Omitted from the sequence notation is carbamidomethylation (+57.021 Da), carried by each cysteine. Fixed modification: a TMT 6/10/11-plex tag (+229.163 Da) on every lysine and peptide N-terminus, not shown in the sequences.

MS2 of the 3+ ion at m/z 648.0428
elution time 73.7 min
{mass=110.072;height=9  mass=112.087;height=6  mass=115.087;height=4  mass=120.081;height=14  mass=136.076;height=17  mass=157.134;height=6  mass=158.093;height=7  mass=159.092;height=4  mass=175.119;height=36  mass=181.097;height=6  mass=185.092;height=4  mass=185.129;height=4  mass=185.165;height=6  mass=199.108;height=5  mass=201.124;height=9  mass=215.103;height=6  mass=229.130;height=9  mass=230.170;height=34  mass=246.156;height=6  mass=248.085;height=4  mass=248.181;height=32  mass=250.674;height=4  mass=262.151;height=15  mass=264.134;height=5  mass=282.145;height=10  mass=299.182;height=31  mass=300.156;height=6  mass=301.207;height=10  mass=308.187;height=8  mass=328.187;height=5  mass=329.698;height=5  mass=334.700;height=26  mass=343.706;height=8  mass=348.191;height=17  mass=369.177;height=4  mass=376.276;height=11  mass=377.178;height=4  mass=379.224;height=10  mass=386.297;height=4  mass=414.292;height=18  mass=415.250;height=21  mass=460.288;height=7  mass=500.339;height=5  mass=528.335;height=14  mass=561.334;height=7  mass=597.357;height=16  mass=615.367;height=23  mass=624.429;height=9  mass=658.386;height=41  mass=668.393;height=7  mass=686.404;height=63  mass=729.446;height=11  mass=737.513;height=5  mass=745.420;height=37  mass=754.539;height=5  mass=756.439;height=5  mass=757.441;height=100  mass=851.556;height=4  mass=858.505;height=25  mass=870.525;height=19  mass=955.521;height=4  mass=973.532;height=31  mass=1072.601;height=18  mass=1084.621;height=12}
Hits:
#1 GQISAAIVDLSPTTIAR (prob. 0.99)
Mods: only the fixed ones
Chemical formula: C82[13C]4H149N22[15N]O27
Theoretical neutral mass: 1941.1098 Da
Precursor mass error: -1.7 ppm
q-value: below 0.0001
Measured neutral mass: 1941.107 Da
Stretches of unproven order: G1-Q2, T14-I15
Fragment assignments: {"757.441": "b6", "686.404": "b5", "658.386": "y6", "745.420": "y7", "175.119": "y1", "230.170": "cleaved tag", "973.532": "y9", "858.505": "y8", "615.367": "b4", "415.250": "b2", "870.525": "b7", "1072.601": "y10", "597.357": "b4-18", "528.335": "b3", "1084.621": "b9", "729.446": "a6", "282.145": "int. PTT-18", "201.124": "int. IS", "229.130": "y2-17", "561.334": "y5", "158.093": "y1-17", "460.288": "y4", "668.393": "b5-18", "112.087": "immonium R-17", "215.103": "int. VD", "246.156": "y2", "157.134": "int. AI-28", "181.097": "int. PT-18", "300.156": "int. PTT", "328.187": "int. IVD", "500.339": "a3", "329.698": "y6(2+)", "199.108": "int. PT", "185.092": "int. SP", "185.129": "int. AI", "955.521": "y9-18"}

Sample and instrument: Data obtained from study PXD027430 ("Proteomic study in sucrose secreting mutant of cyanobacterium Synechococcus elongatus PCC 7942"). Organism(s): Synechococcus elongatus PCC 7942 = FACHB-805. Proteomic analysis of a Synechococcus elongatus PCC 7942 strain engineered for inducible sucrose secretion, to see how sucrose export changes the proteome. Samples were TMT-labelled and pooled, so the single run holds several conditions mixed together. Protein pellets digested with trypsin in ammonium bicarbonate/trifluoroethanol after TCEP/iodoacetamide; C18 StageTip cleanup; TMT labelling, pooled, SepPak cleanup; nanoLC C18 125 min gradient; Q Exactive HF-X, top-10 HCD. Experimental condition: strain: PCC 7942. The peptides result from digestion with trypsin.